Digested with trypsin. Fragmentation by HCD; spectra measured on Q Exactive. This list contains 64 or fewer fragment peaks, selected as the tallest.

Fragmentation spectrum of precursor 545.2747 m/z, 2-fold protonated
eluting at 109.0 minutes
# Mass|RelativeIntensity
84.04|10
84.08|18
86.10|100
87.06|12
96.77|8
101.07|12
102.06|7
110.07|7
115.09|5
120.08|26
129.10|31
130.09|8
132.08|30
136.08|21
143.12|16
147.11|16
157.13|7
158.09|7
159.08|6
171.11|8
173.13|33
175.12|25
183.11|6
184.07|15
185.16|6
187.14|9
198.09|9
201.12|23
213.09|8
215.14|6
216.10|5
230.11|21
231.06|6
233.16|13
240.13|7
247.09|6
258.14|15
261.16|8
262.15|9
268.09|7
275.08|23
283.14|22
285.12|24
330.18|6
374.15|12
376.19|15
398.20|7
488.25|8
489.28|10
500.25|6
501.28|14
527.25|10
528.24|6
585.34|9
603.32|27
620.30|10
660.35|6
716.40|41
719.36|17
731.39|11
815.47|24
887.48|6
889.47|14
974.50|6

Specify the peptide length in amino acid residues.
10 amino acid residues.

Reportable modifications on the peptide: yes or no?
Yes. To be listed: carbamidomethylation on the N-terminus and carbamidomethylation on C2.

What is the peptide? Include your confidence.
(cam)-GC(cam)VINISGGR - 90%

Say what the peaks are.
immonium L/I = 86.10; y7 = 716.40; y6 = 603.32; y1 = 175.12; y8 = 815.47; b2 = 275.08; internal ISG = 258.14; y4 = 376.19; b3 = 374.15; a1 = 87.06; y5 = 489.28; y9^2 = 488.25; y1-NH3 = 158.09; internal ISG-H2O = 240.13; a2 = 247.09

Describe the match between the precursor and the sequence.
The deviation from the calculated m/z of 545.2771 is -4.4 ppm.

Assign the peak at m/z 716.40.
m/z 716.40 is identified as y7, representing the last 7 residues (INISGGR), charge 1+.